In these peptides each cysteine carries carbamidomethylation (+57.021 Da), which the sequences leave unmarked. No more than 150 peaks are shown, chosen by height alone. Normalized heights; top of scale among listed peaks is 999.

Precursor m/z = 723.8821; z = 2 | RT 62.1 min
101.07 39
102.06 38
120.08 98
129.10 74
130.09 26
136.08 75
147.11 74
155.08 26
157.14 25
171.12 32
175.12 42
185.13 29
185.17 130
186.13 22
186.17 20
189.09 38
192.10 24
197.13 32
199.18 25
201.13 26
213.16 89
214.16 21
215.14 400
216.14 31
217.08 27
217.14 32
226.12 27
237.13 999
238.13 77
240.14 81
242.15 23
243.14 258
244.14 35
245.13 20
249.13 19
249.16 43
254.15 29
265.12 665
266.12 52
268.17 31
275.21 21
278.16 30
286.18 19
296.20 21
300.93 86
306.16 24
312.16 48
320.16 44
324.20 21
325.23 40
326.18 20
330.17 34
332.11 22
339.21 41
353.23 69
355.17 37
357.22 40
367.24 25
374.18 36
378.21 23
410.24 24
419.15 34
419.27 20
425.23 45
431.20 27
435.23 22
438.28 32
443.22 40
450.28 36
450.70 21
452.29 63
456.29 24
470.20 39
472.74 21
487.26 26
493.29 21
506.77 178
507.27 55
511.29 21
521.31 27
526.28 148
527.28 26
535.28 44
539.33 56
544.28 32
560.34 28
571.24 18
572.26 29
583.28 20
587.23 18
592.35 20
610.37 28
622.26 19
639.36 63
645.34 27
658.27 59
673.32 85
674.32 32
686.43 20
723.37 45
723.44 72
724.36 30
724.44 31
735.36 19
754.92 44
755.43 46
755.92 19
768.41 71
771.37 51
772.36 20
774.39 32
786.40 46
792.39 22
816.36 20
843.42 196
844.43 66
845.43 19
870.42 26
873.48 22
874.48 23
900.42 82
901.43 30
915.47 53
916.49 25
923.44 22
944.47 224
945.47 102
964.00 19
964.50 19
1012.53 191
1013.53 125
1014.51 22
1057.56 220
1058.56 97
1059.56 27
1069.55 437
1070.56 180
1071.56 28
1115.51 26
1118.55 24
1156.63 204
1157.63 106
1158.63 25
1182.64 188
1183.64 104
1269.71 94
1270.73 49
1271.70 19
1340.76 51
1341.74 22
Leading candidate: TYIGPFEITFMK, probability 99%
Mods: none
Chemical formula: C70H103N13O18S
Calculated monoisotopic mass: 1445.7265 Da
Mass error: +16.0 ppm
Explained intensity: 49%
Bond coverage: 9 of 11
Protein: MBL fold metallo-hydrolase (CKN69_08195, A0A2R7ZZD3)
Protein positions: 122-133
Protein's organism: Carnobacterium divergens
Order not shown by the fragments: T1-Y2, T9-F10
Fragment ions: a2 = 237.13; b2 = 265.12; y9 = 1069.55; int(IT) = 215.14; y8 = 1012.53; y10 = 1182.64; y9 13C = 1070.56; y8++ = 506.77; y4 = 526.28; y8 13C = 1013.53; y10 13C = 1183.64; immonium F = 120.08; a2 13C = 238.13; immonium Y = 136.08; y1 = 147.11; y1-H2O = 129.10; y6 = 768.41; y5 = 639.36; y8++ 13C = 507.27; y7 = 915.47; b2 13C = 266.12; y9++ = 535.28; immonium E = 102.06; int(PFE) = 374.18; int(IT-H2O) = 197.13; int(PF-CO) = 217.14; int(IG) = 171.12; int(IGP) = 268.17; int(IT) 13C = 216.14; y2 = 278.16; y9 13C2 = 1071.56; int(GPFE) = 431.20; y4 13C = 527.28; int(GP) = 155.08; y1-NH3 = 130.09; int(PFEI) = 487.26; b3 = 378.21; b4 = 435.23; int(PF) = 245.13; int(TF) = 249.13
Further peaks fit a co-eluting peptide: IESTDDPAAIVLTGITEHMR, charge 3, m/z 723.71; its peaks: y1 = 175.12; b2 = 243.14; y2 = 306.16; b3 = 330.17; y3 = 443.22; y5 = 673.32; y6 = 786.40; y7 = 843.42; y8 = 944.47; y9 = 1057.56; y10 = 1156.63; y11 = 1269.71; y12 = 1340.76

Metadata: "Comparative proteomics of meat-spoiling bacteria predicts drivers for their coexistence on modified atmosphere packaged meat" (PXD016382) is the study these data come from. Five meat-spoiling bacteria (Brochothrix thermosphacta and four lactic acid bacteria of the genera Carnobacterium and Leuconostoc) were grown in a meat simulation medium under constant aeration with air, 100% N2, 30% CO2/70% O2 or 30% CO2/70% N2. The study asks how oxygen and carbon dioxide reshape each species' proteome, using label-free quantitative proteomics of exponential-phase cells from triplicate cultures. Sample details: material: bacterial cells; medium: meat simulation medium; time: exponential growth phase. Proteins were cut into peptides with trypsin. The fragmentation method was HCD, and the measurements were made on Q Exactive HF-X.